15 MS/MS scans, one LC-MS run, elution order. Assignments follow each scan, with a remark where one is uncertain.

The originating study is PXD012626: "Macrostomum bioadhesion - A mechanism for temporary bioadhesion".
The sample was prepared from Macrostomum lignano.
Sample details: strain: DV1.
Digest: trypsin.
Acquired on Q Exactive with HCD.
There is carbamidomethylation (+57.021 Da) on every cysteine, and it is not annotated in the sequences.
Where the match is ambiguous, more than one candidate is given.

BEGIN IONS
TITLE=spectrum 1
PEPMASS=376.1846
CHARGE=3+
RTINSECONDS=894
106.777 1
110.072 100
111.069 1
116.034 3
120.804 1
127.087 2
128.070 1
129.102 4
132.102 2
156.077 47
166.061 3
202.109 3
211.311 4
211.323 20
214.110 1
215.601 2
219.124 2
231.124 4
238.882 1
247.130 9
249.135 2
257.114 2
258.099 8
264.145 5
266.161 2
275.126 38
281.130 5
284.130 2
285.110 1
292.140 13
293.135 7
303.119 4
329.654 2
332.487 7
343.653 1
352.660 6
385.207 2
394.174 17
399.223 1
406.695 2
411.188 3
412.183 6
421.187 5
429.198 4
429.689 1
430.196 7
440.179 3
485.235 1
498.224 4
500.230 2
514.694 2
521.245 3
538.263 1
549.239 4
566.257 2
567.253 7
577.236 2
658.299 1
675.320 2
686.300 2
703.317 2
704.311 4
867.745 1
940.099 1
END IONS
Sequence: unidentified
Observed mass: 1125.532 Da

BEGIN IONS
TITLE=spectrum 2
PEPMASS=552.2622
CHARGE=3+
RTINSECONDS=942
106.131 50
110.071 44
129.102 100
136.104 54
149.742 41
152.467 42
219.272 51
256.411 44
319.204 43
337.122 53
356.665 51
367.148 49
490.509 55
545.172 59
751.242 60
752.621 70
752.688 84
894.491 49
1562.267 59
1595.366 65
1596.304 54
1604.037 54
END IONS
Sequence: none found
Observed mass: 1653.765 Da

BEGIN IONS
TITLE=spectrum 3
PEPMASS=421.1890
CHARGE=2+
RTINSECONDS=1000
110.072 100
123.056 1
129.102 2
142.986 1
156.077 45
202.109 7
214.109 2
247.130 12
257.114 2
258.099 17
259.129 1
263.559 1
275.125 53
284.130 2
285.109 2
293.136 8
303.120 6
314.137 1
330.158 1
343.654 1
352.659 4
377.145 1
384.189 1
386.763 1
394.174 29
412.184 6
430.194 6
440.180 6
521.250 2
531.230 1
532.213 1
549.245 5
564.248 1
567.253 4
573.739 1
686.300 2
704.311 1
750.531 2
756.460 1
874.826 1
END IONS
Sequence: unidentified
Observed mass: 840.363 Da

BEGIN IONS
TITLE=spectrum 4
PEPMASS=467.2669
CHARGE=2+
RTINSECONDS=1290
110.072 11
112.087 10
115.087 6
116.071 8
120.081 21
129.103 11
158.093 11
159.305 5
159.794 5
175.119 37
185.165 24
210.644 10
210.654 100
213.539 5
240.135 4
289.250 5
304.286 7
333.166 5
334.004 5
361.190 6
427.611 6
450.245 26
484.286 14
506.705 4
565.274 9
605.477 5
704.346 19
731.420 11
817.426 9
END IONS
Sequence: not identified
Observed mass: 932.519 Da

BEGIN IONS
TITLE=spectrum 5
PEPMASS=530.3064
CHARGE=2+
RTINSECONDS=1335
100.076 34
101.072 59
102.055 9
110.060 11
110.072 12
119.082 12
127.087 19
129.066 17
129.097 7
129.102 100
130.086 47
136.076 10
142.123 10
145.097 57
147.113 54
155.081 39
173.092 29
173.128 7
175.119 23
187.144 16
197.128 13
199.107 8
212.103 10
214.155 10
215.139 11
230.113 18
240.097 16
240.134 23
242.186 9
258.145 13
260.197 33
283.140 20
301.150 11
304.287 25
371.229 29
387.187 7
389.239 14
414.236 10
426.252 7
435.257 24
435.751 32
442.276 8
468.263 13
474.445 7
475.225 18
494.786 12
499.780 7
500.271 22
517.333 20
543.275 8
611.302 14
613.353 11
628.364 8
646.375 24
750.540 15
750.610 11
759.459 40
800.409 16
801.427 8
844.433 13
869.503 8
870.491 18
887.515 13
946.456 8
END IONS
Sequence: ATQLEKELK
Reliability: 99%
Formula: C46H82N12O16 | Calculated monoisotopic mass: 1058.5972 Da | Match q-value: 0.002 | Observed mass: 1058.598 Da
Matched peaks: 101.072 -> imm. Q; 102.055 -> imm. E; 129.102 -> y1-H2O+; 130.086 -> y1-NH3+; 145.097 -> a2+; 147.113 -> y1+; 155.081 -> b2-H2O+; 173.092 -> b2+; 212.103 -> int TQ-H2O; 230.113 -> int TQ; 240.134 -> int EK-H2O; 242.186 -> y2-H2O+; 258.145 -> int EK; 260.197 -> y2+; 283.140 -> b3-H2O+; 301.150 -> b3+; 371.229 -> y3-H2O+; 387.187 -> int EKE; 389.239 -> y3+; 414.236 -> b4+; 435.257 -> y7-H2O++; 435.751 -> y7-NH3++; 494.786 -> y8++; 500.271 -> int LEKE; 517.333 -> y4+; 543.275 -> b5+; 628.364 -> y5-H2O+; 646.375 -> y5+; 759.459 -> y6+; 800.409 -> b7+; 869.503 -> y7-H2O+; 870.491 -> y7-NH3+; 887.515 -> y7+

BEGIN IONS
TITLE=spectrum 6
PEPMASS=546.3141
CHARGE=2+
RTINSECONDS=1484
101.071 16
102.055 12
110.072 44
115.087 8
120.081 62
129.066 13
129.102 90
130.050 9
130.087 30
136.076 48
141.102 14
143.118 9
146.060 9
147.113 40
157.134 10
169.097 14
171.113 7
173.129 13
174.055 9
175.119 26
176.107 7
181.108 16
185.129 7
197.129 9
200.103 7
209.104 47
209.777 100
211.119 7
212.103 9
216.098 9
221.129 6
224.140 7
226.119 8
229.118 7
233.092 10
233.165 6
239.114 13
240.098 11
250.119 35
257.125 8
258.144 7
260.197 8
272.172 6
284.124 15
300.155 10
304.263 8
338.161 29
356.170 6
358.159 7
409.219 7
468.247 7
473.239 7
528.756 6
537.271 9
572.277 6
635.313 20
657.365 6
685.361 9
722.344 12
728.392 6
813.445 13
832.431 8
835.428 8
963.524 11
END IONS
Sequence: KSGQGNIFIK
Reliability: 80%
Not ruled out: something else, 20%
Observed mass: 1090.614 Da
Matched peaks: 101.071 -> imm. Q; 120.081 -> imm. F; 129.102 -> y1-H2O+; 130.087 -> y1-NH3+; 147.113 -> y1+; 260.197 -> y2+; 572.277 -> b6+; 657.365 -> a7+; 685.361 -> b7+; 832.431 -> b8+; 963.524 -> y9+

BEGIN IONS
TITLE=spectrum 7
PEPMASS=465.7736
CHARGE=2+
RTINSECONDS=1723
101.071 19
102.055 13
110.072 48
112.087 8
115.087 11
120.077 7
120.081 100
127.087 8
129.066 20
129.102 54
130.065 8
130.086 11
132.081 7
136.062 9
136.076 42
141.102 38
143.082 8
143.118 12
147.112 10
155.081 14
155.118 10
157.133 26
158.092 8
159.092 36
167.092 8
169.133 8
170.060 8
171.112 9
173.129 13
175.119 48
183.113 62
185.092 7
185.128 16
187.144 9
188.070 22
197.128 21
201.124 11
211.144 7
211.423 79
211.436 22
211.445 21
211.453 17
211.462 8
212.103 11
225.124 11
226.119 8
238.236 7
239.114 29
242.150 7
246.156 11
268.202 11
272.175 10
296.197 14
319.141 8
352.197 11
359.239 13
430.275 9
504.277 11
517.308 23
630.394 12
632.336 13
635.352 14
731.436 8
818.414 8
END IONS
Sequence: AGATLSALAR
Reliability: 90%
Formula: C39H71N13O13 | Calculated monoisotopic mass: 929.5294 Da | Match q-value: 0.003 | Observed mass: 929.533 Da
Matched peaks: 101.071 -> a2+; 112.087 -> imm. R-NH3; 129.066 -> b2+; 158.092 -> y1-NH3+; 175.119 -> y1+; 246.156 -> y2+; 359.239 -> y3+; 430.275 -> y4+; 517.308 -> y5+; 630.394 -> y6+; 731.436 -> y7+

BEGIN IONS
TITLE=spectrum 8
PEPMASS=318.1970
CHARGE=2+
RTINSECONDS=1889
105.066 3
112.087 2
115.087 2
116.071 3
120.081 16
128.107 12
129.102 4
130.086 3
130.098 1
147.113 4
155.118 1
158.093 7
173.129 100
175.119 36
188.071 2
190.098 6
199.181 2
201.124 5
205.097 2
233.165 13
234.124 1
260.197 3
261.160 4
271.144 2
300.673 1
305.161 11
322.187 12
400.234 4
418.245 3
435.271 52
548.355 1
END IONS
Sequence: unassigned
Observed mass: 634.379 Da

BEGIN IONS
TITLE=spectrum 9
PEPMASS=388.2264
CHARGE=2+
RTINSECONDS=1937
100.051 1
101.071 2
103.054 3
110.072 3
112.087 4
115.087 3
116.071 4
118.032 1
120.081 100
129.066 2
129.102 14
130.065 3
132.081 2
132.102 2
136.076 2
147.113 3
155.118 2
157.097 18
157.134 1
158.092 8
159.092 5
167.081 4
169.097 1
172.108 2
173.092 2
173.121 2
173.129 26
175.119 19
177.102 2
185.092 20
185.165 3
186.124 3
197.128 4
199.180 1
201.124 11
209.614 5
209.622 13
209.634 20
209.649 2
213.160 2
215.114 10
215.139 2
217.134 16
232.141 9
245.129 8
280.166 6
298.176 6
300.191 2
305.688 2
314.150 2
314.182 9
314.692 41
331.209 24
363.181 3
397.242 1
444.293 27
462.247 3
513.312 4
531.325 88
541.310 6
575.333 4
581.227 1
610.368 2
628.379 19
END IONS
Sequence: unknown
Observed mass: 774.438 Da

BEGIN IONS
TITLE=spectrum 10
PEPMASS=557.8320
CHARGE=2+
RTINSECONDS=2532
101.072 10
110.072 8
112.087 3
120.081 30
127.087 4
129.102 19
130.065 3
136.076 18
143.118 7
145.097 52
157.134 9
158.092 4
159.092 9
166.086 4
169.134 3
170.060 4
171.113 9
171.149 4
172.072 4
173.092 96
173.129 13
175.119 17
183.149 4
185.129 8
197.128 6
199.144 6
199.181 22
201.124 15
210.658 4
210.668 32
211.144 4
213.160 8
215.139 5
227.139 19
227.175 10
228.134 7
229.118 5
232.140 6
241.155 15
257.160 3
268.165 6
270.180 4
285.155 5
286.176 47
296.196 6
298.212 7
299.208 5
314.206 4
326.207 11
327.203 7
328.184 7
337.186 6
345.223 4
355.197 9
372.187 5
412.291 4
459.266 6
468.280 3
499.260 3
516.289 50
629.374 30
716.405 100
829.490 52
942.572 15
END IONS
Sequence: TALLAYLPPR
Reliability: 25%
Not ruled out: something else, 75%
Observed mass: 1113.649 Da
Matched peaks: 112.087 -> imm. R-NH3; 136.076 -> imm. Y; 145.097 -> a2+; 157.134 -> int AL-CO; 158.092 -> y1-NH3+; 173.092 -> b2+; 175.119 -> y1+; 183.149 -> int LP-CO; 185.129 -> int AL; 199.181 -> int LL-CO; 211.144 -> int LP; 227.175 -> int LL; 268.165 -> b3-H2O+; 286.176 -> b3+; 298.212 -> int ALL; 716.405 -> y6+; 829.490 -> y7+; 942.572 -> y8+

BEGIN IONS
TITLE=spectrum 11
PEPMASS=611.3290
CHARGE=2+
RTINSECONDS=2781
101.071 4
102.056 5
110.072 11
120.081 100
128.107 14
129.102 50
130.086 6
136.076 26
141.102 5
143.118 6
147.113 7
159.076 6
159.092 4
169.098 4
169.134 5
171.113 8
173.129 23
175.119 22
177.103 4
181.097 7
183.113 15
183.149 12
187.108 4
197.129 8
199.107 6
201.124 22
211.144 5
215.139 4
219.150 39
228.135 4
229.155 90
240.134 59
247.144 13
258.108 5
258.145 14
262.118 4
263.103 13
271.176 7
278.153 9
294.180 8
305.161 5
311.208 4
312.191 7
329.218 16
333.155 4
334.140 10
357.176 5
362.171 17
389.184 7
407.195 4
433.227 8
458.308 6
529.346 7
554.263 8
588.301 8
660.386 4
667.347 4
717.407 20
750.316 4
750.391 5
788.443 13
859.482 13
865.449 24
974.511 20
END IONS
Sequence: VTGVPTLFEMK
Reliability: 98%
Formula: C56H92N12O16S | Calculated monoisotopic mass: 1220.6475 Da | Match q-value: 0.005 | Observed mass: 1220.643 Da
Matched peaks: 102.056 -> imm. E; 120.081 -> imm. F; 129.102 -> y1-H2O+; 130.086 -> y1-NH3+; 147.113 -> y1+; 173.129 -> a2+; 183.113 -> b2-H2O+; 201.124 -> b2+; 240.134 -> b3-H2O+; 258.145 -> b3+; 278.153 -> y2+; 294.180 -> int PTL-H2O; 312.191 -> int PTL; 389.184 -> y3-H2O+; 407.195 -> y3+; 433.227 -> y7++; 554.263 -> y4+; 588.301 -> int PTLFE; 667.347 -> y5+; 750.391 -> y6-H2O+; 865.449 -> y7+

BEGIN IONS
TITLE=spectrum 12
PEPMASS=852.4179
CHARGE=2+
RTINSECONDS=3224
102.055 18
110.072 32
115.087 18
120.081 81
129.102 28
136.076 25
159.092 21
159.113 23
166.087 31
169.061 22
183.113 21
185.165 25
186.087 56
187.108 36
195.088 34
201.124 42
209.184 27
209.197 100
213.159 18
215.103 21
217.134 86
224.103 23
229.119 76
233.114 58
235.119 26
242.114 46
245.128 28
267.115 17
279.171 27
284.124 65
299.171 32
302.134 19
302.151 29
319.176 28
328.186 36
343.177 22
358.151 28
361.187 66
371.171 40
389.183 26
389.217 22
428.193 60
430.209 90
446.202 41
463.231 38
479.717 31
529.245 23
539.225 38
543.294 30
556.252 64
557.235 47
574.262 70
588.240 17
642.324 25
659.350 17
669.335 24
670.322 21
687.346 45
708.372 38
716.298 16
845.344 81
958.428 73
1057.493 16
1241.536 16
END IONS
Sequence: none found
Observed mass: 1702.821 Da

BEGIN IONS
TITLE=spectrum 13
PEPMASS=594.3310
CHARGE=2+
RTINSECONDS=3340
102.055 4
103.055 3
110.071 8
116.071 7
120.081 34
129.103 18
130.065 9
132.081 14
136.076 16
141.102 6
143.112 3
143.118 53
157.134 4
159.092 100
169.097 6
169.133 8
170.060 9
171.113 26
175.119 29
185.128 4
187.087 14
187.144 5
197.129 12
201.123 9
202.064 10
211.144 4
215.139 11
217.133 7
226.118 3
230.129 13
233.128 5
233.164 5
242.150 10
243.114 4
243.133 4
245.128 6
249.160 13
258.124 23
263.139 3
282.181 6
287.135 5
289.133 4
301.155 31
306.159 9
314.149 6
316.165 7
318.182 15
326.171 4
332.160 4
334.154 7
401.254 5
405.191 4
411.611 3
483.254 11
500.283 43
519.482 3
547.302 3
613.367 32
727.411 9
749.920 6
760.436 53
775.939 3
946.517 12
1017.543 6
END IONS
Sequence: GLAWFLPVER
Reliability: 95%
Formula: C58H86N14O13 | Calculated monoisotopic mass: 1186.6499 Da | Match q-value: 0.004 | Observed mass: 1186.647 Da
Matched peaks: 102.055 -> imm. E; 120.081 -> imm. F; 143.118 -> a2+; 157.134 -> int LA-CO; 159.092 -> imm. W; 169.133 -> int PV-CO; 171.113 -> b2+; 175.119 -> y1+; 185.128 -> int LA; 197.129 -> int PV; 211.144 -> int LP; 230.129 -> int AW-CO; 242.150 -> b3+; 258.124 -> int AW; 287.135 -> y2-NH3+; 306.159 -> int WF-CO; 326.171 -> int PVE; 334.154 -> int WF; 405.191 -> int AWF; 483.254 -> y4-NH3+; 500.283 -> y4+; 613.367 -> y5+; 760.436 -> y6+; 946.517 -> y7+; 1017.543 -> y8+

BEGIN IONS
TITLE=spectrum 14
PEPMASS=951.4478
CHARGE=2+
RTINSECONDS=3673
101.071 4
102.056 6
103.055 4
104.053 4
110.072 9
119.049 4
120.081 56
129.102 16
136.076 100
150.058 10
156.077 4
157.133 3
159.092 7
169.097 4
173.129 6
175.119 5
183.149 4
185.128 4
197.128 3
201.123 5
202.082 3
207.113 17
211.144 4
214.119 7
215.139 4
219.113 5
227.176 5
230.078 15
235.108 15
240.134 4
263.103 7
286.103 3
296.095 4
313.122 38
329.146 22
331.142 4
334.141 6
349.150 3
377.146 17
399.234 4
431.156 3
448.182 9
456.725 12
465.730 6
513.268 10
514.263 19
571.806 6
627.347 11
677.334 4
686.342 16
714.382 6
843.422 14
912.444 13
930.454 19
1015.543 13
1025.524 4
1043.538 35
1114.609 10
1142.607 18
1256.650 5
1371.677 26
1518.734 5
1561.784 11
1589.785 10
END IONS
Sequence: no peptide assigned
Observed mass: 1900.881 Da

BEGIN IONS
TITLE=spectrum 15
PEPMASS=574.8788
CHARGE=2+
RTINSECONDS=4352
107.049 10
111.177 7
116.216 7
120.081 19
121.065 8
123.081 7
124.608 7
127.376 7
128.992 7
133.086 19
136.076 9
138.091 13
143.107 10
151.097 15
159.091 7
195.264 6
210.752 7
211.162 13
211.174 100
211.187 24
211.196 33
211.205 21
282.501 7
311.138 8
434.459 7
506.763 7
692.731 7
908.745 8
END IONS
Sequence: none found
Observed mass: 1147.743 Da